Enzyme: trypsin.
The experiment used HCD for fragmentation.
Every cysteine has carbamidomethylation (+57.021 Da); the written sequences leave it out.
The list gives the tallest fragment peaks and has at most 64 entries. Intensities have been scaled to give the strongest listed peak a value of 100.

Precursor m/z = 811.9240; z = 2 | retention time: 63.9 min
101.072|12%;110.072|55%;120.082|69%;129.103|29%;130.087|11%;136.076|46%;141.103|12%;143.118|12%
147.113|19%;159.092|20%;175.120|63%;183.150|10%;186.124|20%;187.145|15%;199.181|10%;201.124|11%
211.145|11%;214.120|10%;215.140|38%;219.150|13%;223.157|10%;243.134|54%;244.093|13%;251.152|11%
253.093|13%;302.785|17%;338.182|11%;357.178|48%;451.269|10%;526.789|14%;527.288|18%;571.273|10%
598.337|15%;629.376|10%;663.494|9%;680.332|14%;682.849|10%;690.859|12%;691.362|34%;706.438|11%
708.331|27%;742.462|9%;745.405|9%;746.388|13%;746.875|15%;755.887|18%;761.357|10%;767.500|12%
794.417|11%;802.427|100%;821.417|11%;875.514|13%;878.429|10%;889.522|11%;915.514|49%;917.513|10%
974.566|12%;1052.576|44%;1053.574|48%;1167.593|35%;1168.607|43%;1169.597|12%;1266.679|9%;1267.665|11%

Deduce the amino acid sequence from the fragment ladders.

Precursor record: m/z 811.9240 | charge 2+ | neutral mass 1621.833 Da.

Beginning at water plus a proton (19.018), read the y ions from the C-terminus:
y1 175.120: +156.102 = R
y2 338.182: +163.062 = Y
y3 451.269: +113.087 = L/I
y4 598.337: +147.068 = F
y5 745.405: +147.068 = F
y6 802.427: +57.022 = G
y7 915.514: +113.087 = L/I
y8 1052.576: +137.062 = H
y9 1167.593: +115.017 = D
y10 1266.679: +99.086 = V
From the final y ion to the full peptide (MH+): 356.16 = a gap of unknown composition

b ions, from the N-terminus, starting at a proton (1.007):
b2 243.134: +242.127 = perhaps E + L/I, or K + N (order unknown)
b3 357.178: +114.044 = N
b5 571.273: +214.095 = perhaps D + V (order unknown)
b6 708.331: +137.058 = H
b7 821.417: +113.086 = L/I
b8 878.429: +57.012 = G

What the steps support is [gap 242.127]NVDHLGFFLYR; they leave the rest open. Read L as L or I.

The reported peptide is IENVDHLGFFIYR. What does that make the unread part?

242.127: IE, 242.127 by calculation
Peptide mass: 1621.825 Da (calculated).

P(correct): 0.99
Peak labels:
175.120,y1
338.182,y2
451.269,y3
598.337,y4
745.405,y5
802.427,y6
915.514,y7
1052.576,y8
526.789,y8(2+)
1167.593,y9
1266.679,y10
690.859,y11(2+)
243.134,b2
357.178,b3
571.273,b5
708.331,b6
821.417,b7
878.429,b8
746.875,y12-NH3(2+)
1267.665,b11-H2O
215.140,a2
186.124,NV-CO internal
214.120,NV internal
223.157,HL-CO internal
244.093,EN internal
251.152,HL internal
253.093,DH internal
110.072,immonium H
120.082,immonium F
136.076,immonium Y
1053.574,y8 M+1